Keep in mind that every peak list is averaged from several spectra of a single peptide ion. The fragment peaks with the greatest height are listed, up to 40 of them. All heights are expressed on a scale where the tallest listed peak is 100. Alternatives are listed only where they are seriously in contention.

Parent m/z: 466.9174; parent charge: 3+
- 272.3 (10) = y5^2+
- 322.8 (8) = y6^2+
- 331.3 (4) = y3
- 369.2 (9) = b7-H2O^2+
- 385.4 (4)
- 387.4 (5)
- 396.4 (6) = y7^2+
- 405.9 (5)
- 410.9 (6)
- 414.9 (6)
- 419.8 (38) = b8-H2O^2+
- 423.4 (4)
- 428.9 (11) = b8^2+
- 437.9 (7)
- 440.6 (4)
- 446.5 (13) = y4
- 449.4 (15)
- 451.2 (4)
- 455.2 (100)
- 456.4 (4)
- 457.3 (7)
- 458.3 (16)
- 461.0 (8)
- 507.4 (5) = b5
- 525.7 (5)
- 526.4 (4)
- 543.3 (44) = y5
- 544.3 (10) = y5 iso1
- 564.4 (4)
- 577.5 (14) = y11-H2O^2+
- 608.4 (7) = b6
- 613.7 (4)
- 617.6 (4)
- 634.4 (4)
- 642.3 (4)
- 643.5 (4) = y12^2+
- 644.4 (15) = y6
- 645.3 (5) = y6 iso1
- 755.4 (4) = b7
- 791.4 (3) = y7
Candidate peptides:
1. INHAATFTPDLAK | 99%
PTMs: none
Intensity explained: 48%
Backbone bonds with an ion: 7 of 12
Protein's organism: Schizosaccharomyces pombe
Order not fixed by the main ion series: N2-A5, L11-K13

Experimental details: The sample originates from Schizosaccharomyces pombe. MS2 fragmentation method: CID. The fragment scans are low resolution (about ±0.5 m/z).